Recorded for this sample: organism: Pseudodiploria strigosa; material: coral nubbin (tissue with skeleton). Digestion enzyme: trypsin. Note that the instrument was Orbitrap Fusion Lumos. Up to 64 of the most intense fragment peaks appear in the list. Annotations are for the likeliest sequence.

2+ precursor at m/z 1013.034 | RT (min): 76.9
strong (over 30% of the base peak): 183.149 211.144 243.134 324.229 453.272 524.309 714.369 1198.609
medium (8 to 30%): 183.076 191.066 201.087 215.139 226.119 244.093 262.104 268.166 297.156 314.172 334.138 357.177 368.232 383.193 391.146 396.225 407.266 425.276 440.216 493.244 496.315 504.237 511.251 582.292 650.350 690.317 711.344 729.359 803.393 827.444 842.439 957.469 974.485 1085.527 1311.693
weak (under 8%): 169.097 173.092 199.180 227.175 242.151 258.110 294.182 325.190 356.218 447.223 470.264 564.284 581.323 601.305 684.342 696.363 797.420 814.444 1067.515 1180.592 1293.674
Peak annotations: 191.07 = y2 +GD, 262.10 = y3 +A, 391.15 = y4 +E, 714.37 = y7 +PLL, 226.12 = b3 +AGP, 297.16 = b4 +A, 396.23 = b5 +V, 511.25 = b6 +D, 582.29 = b7 +A, 729.36 = b8 +F, 842.44 = b9 +I, 1311.69 = b13, 244.09 = y3-H2O, 696.36 = y7-H2O, 493.24 = b6-H2O, 564.28 = b7-H2O, 711.34 = b8-H2O, 368.23 = a5, 814.44 = a9, 258.11 = int EAG, 268.17 = int PAV, 314.17 = int LEA, 324.23 = int PLL, 325.19 = int GPAV, 334.14 = int DAF, 356.22 = int LLE, 357.18 = int AVDA, 383.19 = int PAVD, 447.22 = int DAFI, 453.27 = int PLLE, 470.26 = int EQLV, 524.31 = int PLLEA
Top candidate: AGPAVDAFIEQLVPLLEAGD, 0.70; alternatively AGPAVDAFIEQVLPLLEAGD, 0.30
The order of two neighbouring residues is in doubt.
Observed mass: 2024.053 Da